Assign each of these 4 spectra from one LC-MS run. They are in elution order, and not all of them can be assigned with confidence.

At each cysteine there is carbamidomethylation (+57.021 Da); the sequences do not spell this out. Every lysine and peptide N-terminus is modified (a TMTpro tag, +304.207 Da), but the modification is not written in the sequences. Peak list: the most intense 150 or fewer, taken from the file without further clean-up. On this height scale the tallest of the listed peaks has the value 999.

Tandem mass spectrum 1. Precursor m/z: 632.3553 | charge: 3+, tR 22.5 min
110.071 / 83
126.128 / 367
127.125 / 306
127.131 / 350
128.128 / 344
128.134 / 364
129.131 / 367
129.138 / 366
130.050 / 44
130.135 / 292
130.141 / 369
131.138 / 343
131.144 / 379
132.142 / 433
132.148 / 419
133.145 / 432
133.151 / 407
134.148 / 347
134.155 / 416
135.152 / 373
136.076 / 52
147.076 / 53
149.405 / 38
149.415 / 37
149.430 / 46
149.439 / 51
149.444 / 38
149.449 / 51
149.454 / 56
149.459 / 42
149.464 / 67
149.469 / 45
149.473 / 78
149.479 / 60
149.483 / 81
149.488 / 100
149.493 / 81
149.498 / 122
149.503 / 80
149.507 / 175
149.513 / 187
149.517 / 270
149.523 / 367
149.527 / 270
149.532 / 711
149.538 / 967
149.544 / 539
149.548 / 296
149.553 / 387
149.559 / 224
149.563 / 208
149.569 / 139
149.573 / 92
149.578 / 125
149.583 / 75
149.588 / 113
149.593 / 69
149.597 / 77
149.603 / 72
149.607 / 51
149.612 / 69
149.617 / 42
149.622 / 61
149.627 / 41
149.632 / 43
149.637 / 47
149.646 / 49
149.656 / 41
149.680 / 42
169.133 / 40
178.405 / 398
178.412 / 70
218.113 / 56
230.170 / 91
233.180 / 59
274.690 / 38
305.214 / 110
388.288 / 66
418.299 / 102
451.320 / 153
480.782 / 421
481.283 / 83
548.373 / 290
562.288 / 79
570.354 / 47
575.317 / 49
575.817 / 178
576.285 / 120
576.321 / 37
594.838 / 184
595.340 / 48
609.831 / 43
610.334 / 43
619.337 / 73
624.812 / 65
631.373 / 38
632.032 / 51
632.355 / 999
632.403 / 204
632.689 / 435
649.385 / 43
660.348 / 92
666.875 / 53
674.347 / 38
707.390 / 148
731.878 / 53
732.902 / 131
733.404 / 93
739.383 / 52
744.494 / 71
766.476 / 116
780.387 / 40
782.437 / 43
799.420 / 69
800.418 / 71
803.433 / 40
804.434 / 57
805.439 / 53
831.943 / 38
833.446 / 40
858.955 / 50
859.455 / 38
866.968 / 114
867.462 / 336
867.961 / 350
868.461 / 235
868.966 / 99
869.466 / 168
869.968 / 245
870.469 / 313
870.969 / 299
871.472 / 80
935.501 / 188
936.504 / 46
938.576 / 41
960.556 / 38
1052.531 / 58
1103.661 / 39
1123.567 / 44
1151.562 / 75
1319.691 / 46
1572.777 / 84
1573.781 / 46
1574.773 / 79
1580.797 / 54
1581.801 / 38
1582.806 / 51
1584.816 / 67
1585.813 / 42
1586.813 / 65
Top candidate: ISSDLDGHPVPK and a sodium ion in place of a proton (+21.982 Da), position not fixed by the fragments
Est. probability: 0.40
Other possibilities: none in contention
Observed mass: 1894.044 Da
Fragment annotation:
m/z 632.36: p+++
m/z 632.69: p+++ M+1
m/z 132.14: tag reporter
m/z 133.15: tag reporter
m/z 132.15: tag reporter
m/z 134.16: tag reporter
m/z 133.15: tag reporter
m/z 131.14: tag reporter
m/z 135.15: tag reporter
m/z 130.14: tag reporter
m/z 129.13: tag reporter
m/z 126.13: tag reporter
m/z 129.14: tag reporter
m/z 128.13: tag reporter
m/z 127.13: tag reporter
m/z 134.15: tag reporter
m/z 128.13: tag reporter
m/z 131.14: tag reporter
m/z 127.13: tag reporter
m/z 130.14: tag reporter
m/z 548.37: y2+
m/z 594.84: y8++
m/z 451.32: y1+
m/z 707.39: b4+
m/z 576.29: b8++
m/z 305.21: tag ion
m/z 418.30: b1+
m/z 110.07: imm. H
m/z 1151.56: b8+
m/z 744.49: y4+
m/z 624.81: b9++
m/z 739.38: y11++
m/z 595.34: y8++ M+1
m/z 1123.57: a8+
m/z 938.58: y6+
m/z 274.69: y2++
m/z 674.35: b10++

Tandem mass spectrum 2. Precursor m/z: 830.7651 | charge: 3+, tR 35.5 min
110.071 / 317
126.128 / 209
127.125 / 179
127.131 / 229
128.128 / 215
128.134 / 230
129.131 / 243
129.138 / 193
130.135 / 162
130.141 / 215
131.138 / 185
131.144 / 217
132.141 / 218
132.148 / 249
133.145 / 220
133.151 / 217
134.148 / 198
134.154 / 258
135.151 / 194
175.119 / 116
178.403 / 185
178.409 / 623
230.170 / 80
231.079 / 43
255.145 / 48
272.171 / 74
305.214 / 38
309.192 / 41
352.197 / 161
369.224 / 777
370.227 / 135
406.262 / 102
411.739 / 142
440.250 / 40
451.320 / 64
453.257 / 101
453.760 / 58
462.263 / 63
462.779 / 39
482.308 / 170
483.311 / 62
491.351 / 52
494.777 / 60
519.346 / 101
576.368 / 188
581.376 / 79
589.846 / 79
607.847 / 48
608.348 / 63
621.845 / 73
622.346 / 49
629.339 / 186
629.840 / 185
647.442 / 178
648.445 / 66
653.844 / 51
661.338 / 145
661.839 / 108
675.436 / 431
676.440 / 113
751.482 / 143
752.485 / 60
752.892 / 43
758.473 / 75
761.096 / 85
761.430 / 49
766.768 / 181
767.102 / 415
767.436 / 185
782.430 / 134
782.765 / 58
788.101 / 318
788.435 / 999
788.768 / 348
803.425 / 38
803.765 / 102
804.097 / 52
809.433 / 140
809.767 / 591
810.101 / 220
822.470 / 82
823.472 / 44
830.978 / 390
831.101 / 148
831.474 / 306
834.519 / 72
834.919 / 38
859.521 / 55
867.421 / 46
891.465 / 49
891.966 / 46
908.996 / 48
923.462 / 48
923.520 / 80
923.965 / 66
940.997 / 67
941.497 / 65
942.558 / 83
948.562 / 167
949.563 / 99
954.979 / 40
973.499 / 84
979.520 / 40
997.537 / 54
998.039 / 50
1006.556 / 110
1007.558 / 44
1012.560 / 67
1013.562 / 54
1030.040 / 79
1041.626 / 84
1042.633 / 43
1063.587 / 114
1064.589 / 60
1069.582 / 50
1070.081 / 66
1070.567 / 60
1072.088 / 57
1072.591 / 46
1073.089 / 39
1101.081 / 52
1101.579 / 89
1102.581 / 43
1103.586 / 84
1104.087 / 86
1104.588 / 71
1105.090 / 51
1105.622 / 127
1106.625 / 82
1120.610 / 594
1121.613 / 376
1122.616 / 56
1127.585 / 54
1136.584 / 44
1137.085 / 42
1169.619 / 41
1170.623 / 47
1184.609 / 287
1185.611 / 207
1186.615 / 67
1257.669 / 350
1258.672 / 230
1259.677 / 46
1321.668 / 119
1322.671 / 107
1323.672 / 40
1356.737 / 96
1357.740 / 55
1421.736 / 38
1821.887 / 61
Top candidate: TIGVMTM(diox)VHGDNM(ox)GLVLPPR
Est. probability: 0.45
Other possibilities: TIGVM(diox)TMVHGDNM(ox)GLVLPPR - 0.45
Positional isomers that this scan does not fully resolve.
Observed mass: 2489.273 Da
Fragment annotation for the first candidate:
m/z 369.22: y3+
m/z 1120.61: y11-CH4SO+
m/z 675.44: b4+
m/z 1121.61: y11-CH4SO+ M+1
m/z 1257.67: y12-CH4SO+
m/z 110.07: imm. H
m/z 1184.61: y11+
m/z 134.15: tag reporter
m/z 132.15: tag reporter
m/z 129.13: tag reporter
m/z 1258.67: y12-CH4SO+ M+1
m/z 128.13: tag reporter
m/z 127.13: tag reporter
m/z 133.15: tag reporter
m/z 132.14: tag reporter
m/z 131.14: tag reporter
m/z 133.15: tag reporter
m/z 128.13: tag reporter
m/z 130.14: tag reporter
m/z 126.13: tag reporter
m/z 1185.61: y11+ M+1
m/z 134.15: tag reporter
m/z 135.15: tag reporter
m/z 129.14: tag reporter
m/z 576.37: b3+
m/z 629.34: y12-CH4SO++
m/z 131.14: tag reporter
m/z 629.84: y12-CH4SO++ M+1
m/z 127.13: tag reporter
m/z 647.44: a4+
m/z 482.31: y4+
m/z 948.56: y9-CH4SO+
m/z 130.14: tag reporter
m/z 352.20: y3-NH3+
m/z 661.34: y12++
m/z 751.48: y7+
m/z 809.43: p-CH4SO+++
m/z 370.23: y3+ M+1
m/z 1321.67: y12+
m/z 175.12: y1+
m/z 1063.59: y10-CH4SO+
m/z 676.44: b4+ M+1
m/z 661.84: y12++ M+1
m/z 1322.67: y12+ M+1
m/z 406.26: b1+
m/z 519.35: b2+
m/z 949.56: y9-CH4SO+ M+1
m/z 1356.74: y13-CH4SO+
m/z 581.38: y5+
m/z 272.17: y2+
m/z 834.52: y8-CH4SO+
m/z 1186.62: y11+ M+2
m/z 1012.56: y9+
m/z 648.45: a4+ M+1
m/z 483.31: y4+ M+1
m/z 752.49: y7+ M+1
m/z 1064.59: y10-CH4SO+ M+1
m/z 1122.62: y11-CH4SO+ M+2
m/z 1357.74: y13-CH4SO+ M+1
m/z 1013.56: y9+ M+1
m/z 1127.59: y10+
m/z 491.35: a2+
m/z 653.84: b9++
m/z 255.15: y2-NH3+
m/z 1170.62: b8+ M+1
m/z 1259.68: y12-CH4SO+ M+2
m/z 1169.62: b8+
m/z 1323.67: y12+ M+2
m/z 305.21: tag ion

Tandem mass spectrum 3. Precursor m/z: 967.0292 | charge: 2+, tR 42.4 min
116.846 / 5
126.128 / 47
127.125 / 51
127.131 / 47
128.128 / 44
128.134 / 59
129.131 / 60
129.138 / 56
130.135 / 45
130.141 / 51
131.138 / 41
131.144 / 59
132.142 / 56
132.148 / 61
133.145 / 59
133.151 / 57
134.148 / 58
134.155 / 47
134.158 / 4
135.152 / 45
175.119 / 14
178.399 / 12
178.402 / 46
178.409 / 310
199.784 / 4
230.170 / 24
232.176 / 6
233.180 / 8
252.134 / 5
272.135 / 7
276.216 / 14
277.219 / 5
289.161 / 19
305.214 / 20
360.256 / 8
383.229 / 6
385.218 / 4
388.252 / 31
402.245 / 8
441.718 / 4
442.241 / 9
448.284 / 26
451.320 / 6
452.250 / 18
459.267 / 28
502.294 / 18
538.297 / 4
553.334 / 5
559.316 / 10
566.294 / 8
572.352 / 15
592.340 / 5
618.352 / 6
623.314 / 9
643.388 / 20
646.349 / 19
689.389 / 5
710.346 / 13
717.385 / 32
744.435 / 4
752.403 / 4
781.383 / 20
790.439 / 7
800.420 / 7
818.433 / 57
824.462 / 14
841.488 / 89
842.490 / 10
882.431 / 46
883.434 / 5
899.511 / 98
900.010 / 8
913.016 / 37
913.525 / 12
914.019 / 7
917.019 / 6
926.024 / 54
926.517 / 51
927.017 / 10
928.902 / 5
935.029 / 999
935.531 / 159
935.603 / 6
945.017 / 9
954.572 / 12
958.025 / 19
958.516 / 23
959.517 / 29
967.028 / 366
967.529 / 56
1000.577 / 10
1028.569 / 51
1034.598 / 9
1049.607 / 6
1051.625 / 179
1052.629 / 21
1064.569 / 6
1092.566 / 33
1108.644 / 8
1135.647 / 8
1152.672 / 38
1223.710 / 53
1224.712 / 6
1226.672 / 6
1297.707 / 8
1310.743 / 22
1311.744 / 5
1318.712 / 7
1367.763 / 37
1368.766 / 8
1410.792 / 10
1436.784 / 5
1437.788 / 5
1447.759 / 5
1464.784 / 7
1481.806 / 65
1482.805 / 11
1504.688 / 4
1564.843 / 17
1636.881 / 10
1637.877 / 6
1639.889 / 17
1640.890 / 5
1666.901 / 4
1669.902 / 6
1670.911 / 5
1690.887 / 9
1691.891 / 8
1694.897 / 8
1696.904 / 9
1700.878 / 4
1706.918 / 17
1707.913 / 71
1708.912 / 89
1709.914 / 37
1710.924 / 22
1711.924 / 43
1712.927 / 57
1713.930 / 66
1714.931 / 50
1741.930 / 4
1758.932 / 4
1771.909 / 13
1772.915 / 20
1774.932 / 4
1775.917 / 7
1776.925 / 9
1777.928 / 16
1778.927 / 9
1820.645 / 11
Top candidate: M(ox)NGSATPLPTALGLGGR
Est. probability: 0.99
Other possibilities: none in contention
Mods: oxidation on M1 | Precursor error: +0.8 ppm | Share of listed intensity explained: 70% | Bonds covered: 15 of 16 | Observed mass: 1932.044 Da | Order not shown by the fragments: none
Fragment annotation:
m/z 935.03: p-CH4SO++
m/z 967.03: p++
m/z 1051.63: y11+
m/z 935.53: p-CH4SO++ M+1
m/z 841.49: y9+
m/z 1481.81: y16+
m/z 132.15: tag reporter
m/z 129.13: tag reporter
m/z 128.13: tag reporter
m/z 131.14: tag reporter
m/z 133.15: tag reporter
m/z 134.15: tag reporter
m/z 133.15: tag reporter
m/z 818.43: b6-CH4SO+
m/z 967.53: p++ M+1
m/z 132.14: tag reporter
m/z 129.14: tag reporter
m/z 1223.71: y13+
m/z 127.13: tag reporter
m/z 1028.57: b8-CH4SO+
m/z 130.14: tag reporter
m/z 134.16: tag reporter
m/z 126.13: tag reporter
m/z 127.13: tag reporter
m/z 882.43: b6+
m/z 130.14: tag reporter
m/z 135.15: tag reporter
m/z 128.13: tag reporter
m/z 131.14: tag reporter
m/z 1152.67: y12+
m/z 1367.76: y15+
m/z 1092.57: b8+
m/z 717.39: b5-CH4SO+
m/z 459.27: y5+
m/z 1310.74: y14+
m/z 1052.63: y11+ M+1
m/z 643.39: y7+
m/z 305.21: tag ion
m/z 781.38: b5+
m/z 958.03: p-H2O++
m/z 289.16: y3+
m/z 646.35: b4-CH4SO+
m/z 452.25: b1+
m/z 502.29: b2-CH4SO+
m/z 572.35: y6+
m/z 824.46: y9-NH3+
m/z 175.12: y1+
m/z 710.35: b4+
m/z 954.57: y10+
m/z 1482.81: y16+ M+1
m/z 559.32: b3-CH4SO+
m/z 842.49: y9+ M+1
m/z 1410.79: b12-CH4SO+
m/z 442.24: y5-NH3+
m/z 1034.60: y11-NH3+
m/z 623.31: b3+
m/z 1297.71: b11-CH4SO+
m/z 1368.77: y15+ M+1
m/z 1135.65: y12-NH3+
m/z 566.29: b2+
m/z 402.25: y4+
m/z 272.14: y3-NH3+
m/z 1464.78: y16-NH3+
m/z 383.23: internal ATPL
m/z 1064.57: a8+
m/z 1226.67: b10-CH4SO+
m/z 1224.71: y13+ M+1
m/z 553.33: internal PTALGL
m/z 883.43: b6+ M+1
m/z 1311.74: y14+ M+1
m/z 385.22: y4-NH3+
m/z 744.44: y8+
m/z 538.30: a2+
m/z 134.16: tag reporter
m/z 1758.93: b16+

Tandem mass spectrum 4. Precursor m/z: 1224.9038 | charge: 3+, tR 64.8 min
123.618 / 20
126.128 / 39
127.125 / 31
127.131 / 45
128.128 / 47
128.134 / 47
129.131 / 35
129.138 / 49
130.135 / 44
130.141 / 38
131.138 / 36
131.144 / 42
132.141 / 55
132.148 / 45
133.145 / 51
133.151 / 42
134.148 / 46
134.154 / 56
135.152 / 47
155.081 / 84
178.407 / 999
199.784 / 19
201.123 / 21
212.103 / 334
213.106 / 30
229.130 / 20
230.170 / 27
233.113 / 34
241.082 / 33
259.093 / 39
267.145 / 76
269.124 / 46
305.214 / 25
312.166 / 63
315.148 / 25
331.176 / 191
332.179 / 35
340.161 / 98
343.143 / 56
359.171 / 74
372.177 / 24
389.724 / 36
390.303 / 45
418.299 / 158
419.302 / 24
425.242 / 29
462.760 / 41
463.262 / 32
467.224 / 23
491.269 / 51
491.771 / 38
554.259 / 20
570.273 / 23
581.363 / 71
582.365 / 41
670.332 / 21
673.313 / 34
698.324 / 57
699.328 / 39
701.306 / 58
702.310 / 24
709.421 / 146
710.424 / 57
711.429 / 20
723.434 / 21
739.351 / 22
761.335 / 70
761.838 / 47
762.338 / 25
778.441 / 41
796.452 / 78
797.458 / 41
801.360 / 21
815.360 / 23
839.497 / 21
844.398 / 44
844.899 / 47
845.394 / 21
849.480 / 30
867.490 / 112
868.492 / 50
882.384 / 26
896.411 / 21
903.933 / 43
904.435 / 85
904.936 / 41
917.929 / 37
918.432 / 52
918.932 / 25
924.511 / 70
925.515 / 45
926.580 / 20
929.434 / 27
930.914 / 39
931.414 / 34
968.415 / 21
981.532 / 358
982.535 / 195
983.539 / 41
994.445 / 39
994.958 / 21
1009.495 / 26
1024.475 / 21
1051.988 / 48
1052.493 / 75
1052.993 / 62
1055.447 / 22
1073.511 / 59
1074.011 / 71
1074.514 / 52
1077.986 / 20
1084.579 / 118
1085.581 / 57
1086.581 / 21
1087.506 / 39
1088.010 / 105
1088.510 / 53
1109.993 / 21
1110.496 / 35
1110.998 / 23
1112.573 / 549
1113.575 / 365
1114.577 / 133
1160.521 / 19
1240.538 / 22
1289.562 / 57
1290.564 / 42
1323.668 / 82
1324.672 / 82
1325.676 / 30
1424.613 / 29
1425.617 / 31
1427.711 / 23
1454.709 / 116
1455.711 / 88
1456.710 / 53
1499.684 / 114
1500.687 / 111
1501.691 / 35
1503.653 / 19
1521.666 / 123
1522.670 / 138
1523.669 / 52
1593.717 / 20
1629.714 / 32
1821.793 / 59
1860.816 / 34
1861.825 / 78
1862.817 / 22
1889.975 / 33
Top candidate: LYQSAGGMPGGMPGGFPGGGAPPSGGASSGPTIEEVD with a sodium ion in place of a proton (+21.982 Da); the site is not settled
Est. probability: 0.40
Other possibilities: none in contention
Observed mass: 3671.690 Da
Fragment annotation:
m/z 1112.57: b8+
m/z 1113.58: b8+ M+1
m/z 981.53: b7+
m/z 212.10: internal PGG
m/z 982.54: b7+ M+1
m/z 418.30: b1+
m/z 709.42: b3+
m/z 1522.67: y16+ M+1
m/z 1114.58: b8+ M+2
m/z 1521.67: y16+
m/z 1084.58: a8+
m/z 1454.71: b12+
m/z 867.49: b5+
m/z 340.16: internal PGGGA
m/z 1455.71: b12+ M+1
m/z 1324.67: b11+ M+1
m/z 1323.67: b11+
m/z 796.45: b4+
m/z 359.17: internal PGGF
m/z 581.36: b2+
m/z 924.51: b6+
m/z 1085.58: a8+ M+1
m/z 710.42: b3+ M+1
m/z 343.14: internal GGMP
m/z 134.15: tag reporter
m/z 132.14: tag reporter
m/z 1456.71: b12+ M+2
m/z 1523.67: y16+ M+2
m/z 133.15: tag reporter
m/z 868.49: b5+ M+1
m/z 129.14: tag reporter
m/z 128.13: tag reporter
m/z 128.13: tag reporter
m/z 135.15: tag reporter
m/z 134.15: tag reporter
m/z 269.12: internal PGGG
m/z 132.15: tag reporter
m/z 127.13: tag reporter
m/z 390.30: a1+
m/z 925.52: b6+ M+1
m/z 130.14: tag reporter
m/z 133.15: tag reporter
m/z 131.14: tag reporter
m/z 983.54: b7+ M+2
m/z 582.37: b2+ M+1
m/z 797.46: b4+ M+1
m/z 778.44: b4-H2O+
m/z 126.13: tag reporter
m/z 130.14: tag reporter
m/z 131.14: tag reporter
m/z 129.13: tag reporter
m/z 1860.82: y21+
m/z 233.11: y2+
m/z 127.13: tag reporter
m/z 1425.62: y15+ M+1
m/z 213.11: internal PGG M+1
m/z 1325.68: b11+ M+2
m/z 849.48: b5-H2O+
m/z 1424.61: y15+
m/z 305.21: tag ion
m/z 419.30: b1+ M+1
m/z 467.22: internal PPSGGA
m/z 1240.54: y13+
m/z 1055.45: y10+
m/z 968.42: y9+
m/z 1086.58: a8+ M+2
m/z 839.50: a5+
m/z 711.43: b3+ M+2
m/z 1503.65: y16-H2O+

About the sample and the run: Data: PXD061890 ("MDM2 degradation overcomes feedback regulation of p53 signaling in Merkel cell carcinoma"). The sample was taken from Homo sapiens. Enzymatic digestion was performed using trypsin. Mass spectrometer: Orbitrap Fusion Lumos. Fragmentation method: HCD.